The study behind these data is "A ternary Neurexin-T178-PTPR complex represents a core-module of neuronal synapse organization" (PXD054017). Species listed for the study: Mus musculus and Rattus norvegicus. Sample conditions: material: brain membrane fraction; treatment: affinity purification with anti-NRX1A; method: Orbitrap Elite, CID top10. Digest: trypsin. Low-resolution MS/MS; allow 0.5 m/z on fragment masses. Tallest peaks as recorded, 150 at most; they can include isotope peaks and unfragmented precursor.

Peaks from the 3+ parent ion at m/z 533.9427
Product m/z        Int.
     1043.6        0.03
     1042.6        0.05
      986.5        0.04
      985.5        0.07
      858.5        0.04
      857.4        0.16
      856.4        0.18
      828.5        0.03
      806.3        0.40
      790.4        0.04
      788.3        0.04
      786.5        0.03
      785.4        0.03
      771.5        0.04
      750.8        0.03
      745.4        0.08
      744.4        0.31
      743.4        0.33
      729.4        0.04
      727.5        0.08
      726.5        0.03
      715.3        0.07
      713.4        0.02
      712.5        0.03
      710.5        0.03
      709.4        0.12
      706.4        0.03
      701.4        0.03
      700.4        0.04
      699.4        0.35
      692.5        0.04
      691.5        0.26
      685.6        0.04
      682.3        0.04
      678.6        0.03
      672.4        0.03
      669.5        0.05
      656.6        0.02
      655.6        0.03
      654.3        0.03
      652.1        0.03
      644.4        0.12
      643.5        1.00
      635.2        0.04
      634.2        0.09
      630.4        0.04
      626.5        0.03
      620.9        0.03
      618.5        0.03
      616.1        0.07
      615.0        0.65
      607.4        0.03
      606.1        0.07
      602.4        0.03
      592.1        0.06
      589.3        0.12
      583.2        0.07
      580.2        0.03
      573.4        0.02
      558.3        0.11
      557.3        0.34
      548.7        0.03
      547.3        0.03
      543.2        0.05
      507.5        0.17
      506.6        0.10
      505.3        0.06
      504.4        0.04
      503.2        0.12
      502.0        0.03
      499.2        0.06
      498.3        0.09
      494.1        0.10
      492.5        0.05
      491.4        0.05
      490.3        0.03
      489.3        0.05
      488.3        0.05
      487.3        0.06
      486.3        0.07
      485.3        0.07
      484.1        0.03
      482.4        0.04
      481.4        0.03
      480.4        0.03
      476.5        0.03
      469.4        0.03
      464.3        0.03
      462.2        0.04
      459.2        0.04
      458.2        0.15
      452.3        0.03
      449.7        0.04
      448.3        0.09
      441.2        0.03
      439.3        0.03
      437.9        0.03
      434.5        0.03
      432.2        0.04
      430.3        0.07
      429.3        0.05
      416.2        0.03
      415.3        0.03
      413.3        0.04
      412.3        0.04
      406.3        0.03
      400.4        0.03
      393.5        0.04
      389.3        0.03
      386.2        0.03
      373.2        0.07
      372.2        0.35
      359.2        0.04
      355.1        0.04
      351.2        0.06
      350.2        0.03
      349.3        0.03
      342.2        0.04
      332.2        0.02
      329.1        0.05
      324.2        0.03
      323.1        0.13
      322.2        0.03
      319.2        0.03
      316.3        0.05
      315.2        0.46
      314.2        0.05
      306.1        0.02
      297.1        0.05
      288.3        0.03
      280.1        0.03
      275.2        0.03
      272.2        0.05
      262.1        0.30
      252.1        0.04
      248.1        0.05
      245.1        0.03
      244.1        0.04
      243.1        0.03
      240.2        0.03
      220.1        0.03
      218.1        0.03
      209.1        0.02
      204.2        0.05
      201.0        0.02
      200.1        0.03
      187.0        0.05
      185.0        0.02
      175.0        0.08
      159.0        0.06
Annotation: 315.2: y3 +PAK, 430.3: y4 +D, 558.3: y5 +K, 329.1: b3 +RGD, 458.2: b4 +E, 557.3: b5 +V, 743.4: b6 +W, 372.2: b6^2, 856.4: b7 +I, 1042.6: b8 +E(cam), 643.5: b10^2 +KD, 727.5: b12^2 +PA, 459.2: b4+i
Candidate peptides:
1. RGDEVWIE(cam)KDPAK [toss-up, 50%]
2. RGDEVWIEK(cam)DPAK [long shot, 20%]
3. RGDEVWIEKD(cam)PAK [long shot, 15%]